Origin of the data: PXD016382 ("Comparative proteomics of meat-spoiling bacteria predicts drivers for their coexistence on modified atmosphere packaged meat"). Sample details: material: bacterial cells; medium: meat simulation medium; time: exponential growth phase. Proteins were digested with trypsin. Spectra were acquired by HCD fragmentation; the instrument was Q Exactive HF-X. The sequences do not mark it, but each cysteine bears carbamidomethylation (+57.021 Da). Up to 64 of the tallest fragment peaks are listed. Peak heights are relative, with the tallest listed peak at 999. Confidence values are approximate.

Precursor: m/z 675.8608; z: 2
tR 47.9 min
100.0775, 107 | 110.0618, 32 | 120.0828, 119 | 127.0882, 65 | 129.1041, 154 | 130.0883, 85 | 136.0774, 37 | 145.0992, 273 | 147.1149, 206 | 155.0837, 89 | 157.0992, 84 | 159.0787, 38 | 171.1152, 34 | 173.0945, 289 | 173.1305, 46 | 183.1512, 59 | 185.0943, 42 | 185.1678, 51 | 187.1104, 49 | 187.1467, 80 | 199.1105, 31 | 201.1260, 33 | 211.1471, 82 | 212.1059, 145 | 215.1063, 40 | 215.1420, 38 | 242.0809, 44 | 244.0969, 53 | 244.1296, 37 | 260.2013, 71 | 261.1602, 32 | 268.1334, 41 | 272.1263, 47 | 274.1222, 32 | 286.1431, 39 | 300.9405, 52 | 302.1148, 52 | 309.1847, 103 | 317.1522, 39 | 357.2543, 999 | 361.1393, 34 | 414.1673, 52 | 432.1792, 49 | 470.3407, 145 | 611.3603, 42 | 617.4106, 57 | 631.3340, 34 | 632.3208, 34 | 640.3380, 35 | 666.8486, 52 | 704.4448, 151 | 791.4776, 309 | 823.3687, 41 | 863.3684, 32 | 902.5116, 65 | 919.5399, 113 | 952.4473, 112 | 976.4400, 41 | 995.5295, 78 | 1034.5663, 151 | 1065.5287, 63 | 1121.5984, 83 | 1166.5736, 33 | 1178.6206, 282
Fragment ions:
mz,ion
357.2543,y3
791.4776,y7
173.0945,b2
1178.6206,y11
145.0992,a2
147.1149,y1
129.1041,y1-H2O
1034.5663,y9
704.4448,y6
212.1059,b3-H2O
470.3407,y4
120.0828,immonium F
919.5399,y8
155.0837,b2-H2O
130.0883,y1-NH3
1121.5984,y10
211.1471,int(LP)
260.2013,y2
902.5116,y8-NH3
183.1512,int(LP-CO)
617.4106,y5
244.0969,int(DQ)
414.1673,b5-H2O
666.8486,precursor-H2O²⁺
432.1792,b5
317.1522,b4
159.0787,int(TG)
640.3380,y12²⁺
361.1393,int(TGSD)
631.3340,y12-H2O²⁺
863.3684,b9-H2O
Rank 1: ATGSDQSSFLPLK [99%]
PTMs: none
Formula: C59H95N15O21
Monoisotopic mass: 1349.6827 Da
Mass error: +18.0 ppm
Explained intensity: 72%
Source protein: Protein translocase subunit SecY (secY, A0AAW8RD64)
Observed mass: 1349.707 Da
Order not fixed by the main ion series: none